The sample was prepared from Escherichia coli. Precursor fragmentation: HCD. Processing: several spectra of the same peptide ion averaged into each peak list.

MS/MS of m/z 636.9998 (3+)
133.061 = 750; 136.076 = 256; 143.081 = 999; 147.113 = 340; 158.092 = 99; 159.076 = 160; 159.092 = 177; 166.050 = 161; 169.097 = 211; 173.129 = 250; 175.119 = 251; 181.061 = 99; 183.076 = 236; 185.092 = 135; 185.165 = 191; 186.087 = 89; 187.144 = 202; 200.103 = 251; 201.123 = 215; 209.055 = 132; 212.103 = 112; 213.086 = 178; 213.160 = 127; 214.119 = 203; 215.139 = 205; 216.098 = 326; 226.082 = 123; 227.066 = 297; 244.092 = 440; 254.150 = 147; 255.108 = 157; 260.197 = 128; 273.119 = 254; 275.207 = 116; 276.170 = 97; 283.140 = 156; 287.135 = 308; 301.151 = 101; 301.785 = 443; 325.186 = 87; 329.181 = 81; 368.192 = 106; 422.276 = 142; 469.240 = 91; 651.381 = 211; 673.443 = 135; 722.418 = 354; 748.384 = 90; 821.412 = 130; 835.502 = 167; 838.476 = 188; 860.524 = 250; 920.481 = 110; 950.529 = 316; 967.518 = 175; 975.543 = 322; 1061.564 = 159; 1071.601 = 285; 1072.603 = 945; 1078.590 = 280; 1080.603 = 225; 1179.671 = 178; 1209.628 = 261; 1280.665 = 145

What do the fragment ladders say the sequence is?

Given a precursor m/z of 636.9998 and a charge of 3+, the neutral mass equals 1907.978 Da.

y series, read from the C-terminus, starting from water plus a proton (19.018):
y1 147.113: +128.095 = K
y2 275.207: +128.094 = K
y3 422.276: +147.069 = F
y5 651.381: +229.105 = a gap that fits Q + T (order open)
y6 722.418: +71.037 = A
y7 835.502: +113.084 = L/I
y8 950.529: +115.027 = D
y9 1078.590: +128.061 = Q
y10 1209.628: +131.038 = M
y11 1280.665: +71.037 = A
Subtracting the last y ion from MH+: 628.32 = a gap, left open

b ladder, starting at 1.007 for a proton, read from the N-terminus:
b2 143.081: +142.074 = a mass that would fit A + A
b3 214.119: +71.038 = A
b4 301.151: +87.032 = S

Between the cleavages of b 301.151 and y 1280.665, by the precursor mass: 328.18 = a gap, left open

That gives (142.074 Da)AS(328.18 Da)AMQDLA(229.105 Da)FKK; these steps do not settle the rest. L stands for leucine or isoleucine, which have the same mass.

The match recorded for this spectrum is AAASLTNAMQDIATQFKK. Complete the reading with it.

142.074 Da is AA, whose residues add up to 142.074.
328.18 Da is LTN, whose residues add up to 328.175.
229.105 Da is TQ, whose residues add up to 229.106.
Peptide mass: 1907.977 Da (calculated).

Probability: 99%
Annotated peaks: {"b2": 143.081, "y6": 722.418, "y1": 147.113, "y8": 950.529, "int. TNA": 287.135, "y9": 1078.590, "y10": 1209.628, "y5": 651.381, "b3": 214.119, "y7": 835.502, "y9-NH3": 1061.564, "b4-H2O": 283.140, "y11": 1280.665, "y3": 422.276, "y2": 275.207, "b4": 301.151, "y13^2": 748.384, "int. LTN": 329.181}